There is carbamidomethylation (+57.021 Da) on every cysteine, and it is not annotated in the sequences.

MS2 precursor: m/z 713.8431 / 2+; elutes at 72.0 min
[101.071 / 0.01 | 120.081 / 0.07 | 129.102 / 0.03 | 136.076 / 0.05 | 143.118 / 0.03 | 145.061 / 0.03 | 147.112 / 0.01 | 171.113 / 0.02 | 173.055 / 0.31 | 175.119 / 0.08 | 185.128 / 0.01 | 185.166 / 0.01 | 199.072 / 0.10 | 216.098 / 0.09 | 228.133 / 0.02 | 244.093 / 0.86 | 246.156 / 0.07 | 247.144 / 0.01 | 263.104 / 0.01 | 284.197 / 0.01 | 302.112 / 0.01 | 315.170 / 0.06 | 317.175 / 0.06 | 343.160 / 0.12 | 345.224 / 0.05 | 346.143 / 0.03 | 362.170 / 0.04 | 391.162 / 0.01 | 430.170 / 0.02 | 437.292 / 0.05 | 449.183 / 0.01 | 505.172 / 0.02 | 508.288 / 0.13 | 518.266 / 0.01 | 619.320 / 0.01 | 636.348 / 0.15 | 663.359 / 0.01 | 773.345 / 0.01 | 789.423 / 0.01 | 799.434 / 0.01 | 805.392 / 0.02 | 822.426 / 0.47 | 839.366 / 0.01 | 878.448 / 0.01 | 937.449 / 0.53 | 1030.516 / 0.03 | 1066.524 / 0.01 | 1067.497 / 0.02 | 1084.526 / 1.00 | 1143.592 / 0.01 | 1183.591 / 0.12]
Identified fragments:
ion	m/z
y1 +R	175.119
y2 +A	246.156
y3 +V	345.224
y4 +Y	508.288
y5 +Q	636.348
y6 +W	822.426
y7 +D	937.449
y8 +F	1084.526
y9 +V	1183.591
b2 +DG	173.055
b3 +A	244.093
b4 +V	343.160
y5-NH3	619.320
y6-NH3	805.392
y8-NH3	1067.497
a2	145.061
a3	216.098
int(AV-CO)	143.118
int(AV)	171.113
int(GAV)	228.133
int(VF)	247.144
int(FD)	263.104
int(DW)	302.112
int(VFD)	362.170
int(DWQ)	430.170
int(FDW)	449.183
immonium Q	101.071
immonium F	120.081
immonium Y	136.076
Candidates, best first:
#1 DGAVFDWQYVAR - confident, 99%
PTMs: none | Elemental formula: C66H91N17O19 | Monoisotopic mass: 1425.6677 Da | Precursor error: +2.8 ppm | Intensity explained: 89% | Bond coverage: 10 of 11 | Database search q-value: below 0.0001 | Species: Sordaria macrospora

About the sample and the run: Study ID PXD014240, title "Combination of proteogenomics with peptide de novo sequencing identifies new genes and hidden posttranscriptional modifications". The sample under study is from Sordaria macrospora. Sample conditions: strain: R19027 (wild type); genotype: wild type; genome: PRJNA391581; material: mycelium; time: 7 days; medium: BMM liquid medium; method: trypsin digestion, pH 8. The proteins were cleaved with trypsin.